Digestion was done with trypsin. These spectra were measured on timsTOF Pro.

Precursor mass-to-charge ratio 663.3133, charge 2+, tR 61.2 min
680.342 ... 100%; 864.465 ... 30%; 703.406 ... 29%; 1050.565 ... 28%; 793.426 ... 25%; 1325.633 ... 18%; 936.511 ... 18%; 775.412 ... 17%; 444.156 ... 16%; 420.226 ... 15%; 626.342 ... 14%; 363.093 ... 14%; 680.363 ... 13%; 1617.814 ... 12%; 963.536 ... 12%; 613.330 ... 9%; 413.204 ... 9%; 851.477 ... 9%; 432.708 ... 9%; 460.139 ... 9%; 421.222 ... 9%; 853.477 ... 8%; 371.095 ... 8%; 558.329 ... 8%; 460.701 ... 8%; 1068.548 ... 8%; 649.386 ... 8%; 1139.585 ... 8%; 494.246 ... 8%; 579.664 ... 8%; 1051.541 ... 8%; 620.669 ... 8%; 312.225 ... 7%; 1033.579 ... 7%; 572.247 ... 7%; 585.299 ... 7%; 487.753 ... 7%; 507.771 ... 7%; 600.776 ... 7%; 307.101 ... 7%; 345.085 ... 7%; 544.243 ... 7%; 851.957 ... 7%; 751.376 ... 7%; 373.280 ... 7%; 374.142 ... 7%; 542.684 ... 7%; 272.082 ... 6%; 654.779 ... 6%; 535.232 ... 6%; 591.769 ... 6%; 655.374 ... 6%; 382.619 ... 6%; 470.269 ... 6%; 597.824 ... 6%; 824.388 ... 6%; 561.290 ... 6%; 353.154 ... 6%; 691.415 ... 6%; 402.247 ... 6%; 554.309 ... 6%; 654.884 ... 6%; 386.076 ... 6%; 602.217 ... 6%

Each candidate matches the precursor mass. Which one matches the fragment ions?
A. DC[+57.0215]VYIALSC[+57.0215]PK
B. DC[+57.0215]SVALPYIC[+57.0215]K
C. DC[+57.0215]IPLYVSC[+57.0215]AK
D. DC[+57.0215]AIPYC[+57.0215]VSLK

B fits best. Number of matched b and y ions: 1 for A, 7 for B, 1 for C and 1 for D.

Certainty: high
Peak identities: {"345.085": "b3-H2O", "363.093": "b3", "420.226": "y3", "444.156": "b4-H2O", "680.342": "y5", "793.426": "y6", "864.465": "y7", "963.536": "y8", "1050.565": "y9"}